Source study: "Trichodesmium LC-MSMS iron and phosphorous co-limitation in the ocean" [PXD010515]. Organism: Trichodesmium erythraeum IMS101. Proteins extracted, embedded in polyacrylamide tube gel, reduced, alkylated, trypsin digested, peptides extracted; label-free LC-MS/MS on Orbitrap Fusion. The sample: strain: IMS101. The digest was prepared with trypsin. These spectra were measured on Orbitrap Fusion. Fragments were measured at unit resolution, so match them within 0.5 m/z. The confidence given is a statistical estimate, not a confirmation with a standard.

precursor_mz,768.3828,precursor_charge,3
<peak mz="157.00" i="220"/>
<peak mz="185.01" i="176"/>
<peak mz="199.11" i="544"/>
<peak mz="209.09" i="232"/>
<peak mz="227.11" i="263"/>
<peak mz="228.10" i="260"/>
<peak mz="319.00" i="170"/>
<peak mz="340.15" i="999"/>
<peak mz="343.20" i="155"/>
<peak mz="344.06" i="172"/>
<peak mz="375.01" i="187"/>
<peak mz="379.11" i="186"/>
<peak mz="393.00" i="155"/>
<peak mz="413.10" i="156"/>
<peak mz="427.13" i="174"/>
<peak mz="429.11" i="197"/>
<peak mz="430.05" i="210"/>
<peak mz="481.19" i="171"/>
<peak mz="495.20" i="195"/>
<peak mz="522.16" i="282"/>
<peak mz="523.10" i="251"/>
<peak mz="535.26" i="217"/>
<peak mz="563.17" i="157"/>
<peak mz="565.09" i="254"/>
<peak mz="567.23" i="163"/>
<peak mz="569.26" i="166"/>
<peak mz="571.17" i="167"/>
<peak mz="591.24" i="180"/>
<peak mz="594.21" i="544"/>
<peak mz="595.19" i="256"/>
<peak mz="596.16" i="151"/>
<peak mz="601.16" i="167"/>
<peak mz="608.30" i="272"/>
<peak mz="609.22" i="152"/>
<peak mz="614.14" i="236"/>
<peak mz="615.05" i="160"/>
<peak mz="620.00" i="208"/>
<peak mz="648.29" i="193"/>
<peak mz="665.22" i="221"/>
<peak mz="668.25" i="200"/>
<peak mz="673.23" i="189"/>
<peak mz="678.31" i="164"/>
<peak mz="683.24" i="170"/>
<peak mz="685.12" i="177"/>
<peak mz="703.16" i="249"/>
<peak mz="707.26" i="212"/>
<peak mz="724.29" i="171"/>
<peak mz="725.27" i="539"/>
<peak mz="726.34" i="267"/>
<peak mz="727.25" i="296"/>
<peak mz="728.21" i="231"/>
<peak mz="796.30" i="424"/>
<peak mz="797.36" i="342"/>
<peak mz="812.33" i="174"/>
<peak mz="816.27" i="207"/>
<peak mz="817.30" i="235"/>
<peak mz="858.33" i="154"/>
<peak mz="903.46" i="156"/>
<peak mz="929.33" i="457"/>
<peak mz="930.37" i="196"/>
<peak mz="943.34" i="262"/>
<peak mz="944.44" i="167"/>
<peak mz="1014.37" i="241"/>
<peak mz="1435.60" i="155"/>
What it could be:
1. LISDGDVSAAISC(cam)AFAGTNIHAL, 99%
Formula: C99H159N27O34S | Calculated mass: 2302.1263 Da | Precursor error: +0.1 ppm | Matched intensity: 42% | Bonds covered: 14 of 22 | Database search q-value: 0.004 | Protein match: D-fructose 1,6-bisphosphatase class 2/sedoheptulose 1,7-bisphosphatase (Tery_0948, Q117I5) | Location: 195-217 | Organism: Trichodesmium erythraeum | Observed mass: 2302.127 Da | Termini: one end was not made by the enzyme | Residues the ladder does not order: S3-D4, G5-D6, V7-A9, N19-I20, H21-L23
Ion assignments:
185.01: y2-H2O+
199.11: a2+
209.09: b2-H2O+
227.11: b2+
340.15: y3+
429.11: b4+
522.16: b11++
565.09: b12++
567.23: y5+
601.16: b6+
668.25: y6+
707.26: y7-H2O+
725.27: y7+
726.34: y7+ isotope
796.30: y8+
858.33: b9+
929.33: b10+
930.37: b10+ isotope
943.34: y9+
944.44: y9+ isotope
1014.37: y10+